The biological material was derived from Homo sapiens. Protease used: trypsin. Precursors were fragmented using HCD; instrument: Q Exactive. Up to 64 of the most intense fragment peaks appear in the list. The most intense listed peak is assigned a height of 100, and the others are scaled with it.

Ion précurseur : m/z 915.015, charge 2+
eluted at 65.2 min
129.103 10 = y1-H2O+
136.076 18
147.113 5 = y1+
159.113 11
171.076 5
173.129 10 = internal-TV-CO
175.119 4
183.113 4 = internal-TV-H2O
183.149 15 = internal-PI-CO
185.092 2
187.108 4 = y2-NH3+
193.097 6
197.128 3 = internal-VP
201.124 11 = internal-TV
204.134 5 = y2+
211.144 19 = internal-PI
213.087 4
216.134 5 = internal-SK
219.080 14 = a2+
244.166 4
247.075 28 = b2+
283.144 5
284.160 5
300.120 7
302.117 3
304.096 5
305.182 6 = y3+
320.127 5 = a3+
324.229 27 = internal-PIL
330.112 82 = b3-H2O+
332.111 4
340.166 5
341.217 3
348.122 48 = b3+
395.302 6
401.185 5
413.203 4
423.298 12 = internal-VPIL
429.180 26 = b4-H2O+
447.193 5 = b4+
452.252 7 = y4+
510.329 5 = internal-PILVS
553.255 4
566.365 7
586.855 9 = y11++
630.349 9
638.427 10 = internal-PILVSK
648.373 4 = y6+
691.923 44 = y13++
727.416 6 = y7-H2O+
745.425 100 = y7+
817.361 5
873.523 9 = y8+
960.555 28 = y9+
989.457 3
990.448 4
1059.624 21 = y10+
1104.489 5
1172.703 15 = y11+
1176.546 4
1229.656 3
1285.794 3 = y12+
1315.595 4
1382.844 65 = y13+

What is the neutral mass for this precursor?
1828.015 Da, from (m/z − 1.00728) × 2.

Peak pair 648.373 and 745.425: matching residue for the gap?
The interval measures 97.052 and matches proline (P), residue mass 97.053.

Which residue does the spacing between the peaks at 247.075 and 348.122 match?
Difference 101.047, in line with threonine (T) (residue mass 101.048).

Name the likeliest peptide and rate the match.
DMTVPILVSKPPVFTGK
Probability: 99%
Not ruled out: n/a

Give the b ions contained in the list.
b2, b3 and b4.